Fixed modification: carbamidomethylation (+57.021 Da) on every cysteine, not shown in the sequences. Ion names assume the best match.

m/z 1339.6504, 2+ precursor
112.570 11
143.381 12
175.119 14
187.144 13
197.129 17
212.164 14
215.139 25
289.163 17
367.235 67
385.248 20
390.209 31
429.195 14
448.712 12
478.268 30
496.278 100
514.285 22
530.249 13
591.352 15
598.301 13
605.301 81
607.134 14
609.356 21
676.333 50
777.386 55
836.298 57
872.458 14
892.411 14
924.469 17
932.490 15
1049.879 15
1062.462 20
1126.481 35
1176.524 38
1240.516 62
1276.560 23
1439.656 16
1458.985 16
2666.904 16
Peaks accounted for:
y1	175.119
y2	289.163
y3	390.209
y5	605.301
y6	676.333
y7	777.386
y8	892.411
y10	1126.481
y11	1240.516
b5	514.285
y11-64	1176.524
b5-18	496.278
b6-18	609.356
b9-18	924.469
a2	215.139
int. LEDA	429.195
Plausible peptides:
- ELGITLEDALNAVVNSM[Oxidation]DTASQTNR (very likely)
Molecular formula: C109H184N32O44S
Calculated mass: 2677.2865 Da
Precursor error: -0.1 ppm
Backbone bonds with an ion: 10 of 24
Precursor neutral mass: 2677.286 Da
Order not shown by the fragments: E1-T5, L6-V14, S16-M17, S21-Q22

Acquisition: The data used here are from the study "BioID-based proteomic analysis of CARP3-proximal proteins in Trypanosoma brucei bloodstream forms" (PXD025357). Species: Trypanosoma brucei. The sample: material: cells; time: bloodstream form. The proteins had been digested by trypsin. The peptides were measured on Q Exactive. Multiply charged fragments may be listed at their singly charged m/z, since the data were charge-deconvoluted.